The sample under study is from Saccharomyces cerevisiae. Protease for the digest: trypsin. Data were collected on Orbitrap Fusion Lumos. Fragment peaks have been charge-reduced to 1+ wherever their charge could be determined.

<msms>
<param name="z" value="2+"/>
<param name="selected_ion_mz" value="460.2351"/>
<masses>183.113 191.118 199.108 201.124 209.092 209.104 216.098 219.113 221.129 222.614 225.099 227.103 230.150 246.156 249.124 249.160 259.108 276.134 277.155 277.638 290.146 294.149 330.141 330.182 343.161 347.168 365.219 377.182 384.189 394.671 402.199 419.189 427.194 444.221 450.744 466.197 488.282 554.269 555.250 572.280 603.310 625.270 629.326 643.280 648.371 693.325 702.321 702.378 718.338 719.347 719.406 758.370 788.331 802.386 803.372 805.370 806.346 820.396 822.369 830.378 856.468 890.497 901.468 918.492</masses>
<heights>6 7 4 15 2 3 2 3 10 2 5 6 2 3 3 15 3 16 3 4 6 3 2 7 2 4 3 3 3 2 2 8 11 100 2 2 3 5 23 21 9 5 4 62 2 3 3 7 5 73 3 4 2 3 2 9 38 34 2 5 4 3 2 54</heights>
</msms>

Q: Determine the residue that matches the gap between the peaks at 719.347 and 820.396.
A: gap=101.049; residue=threonine (T); residue mass=101.048

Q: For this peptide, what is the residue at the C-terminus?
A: Arginine, R.

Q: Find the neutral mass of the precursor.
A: The calculation (m/z − 1.00728) × 2 returns 918.456 Da.

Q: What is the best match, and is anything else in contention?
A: VTFQPGDR
Conf.: very high
Next best: none

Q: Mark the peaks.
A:
183.11	b2-H2O
201.12	b2
221.13	internal TF-CO
222.61	y4 2+
249.12	internal TF
276.13	internal FQ
277.64	y5-H2O 2+
290.15	y2
330.14	y3-NH3
330.18	b3-H2O
347.17	y3
377.18	internal TFQ
427.19	y4-NH3
444.22	y4
554.27	y5-H2O
555.25	y5-NH3
572.28	y5
702.32	y6-NH3
719.35	y6
802.39	y7-H2O
803.37	y7-NH3
820.40	y7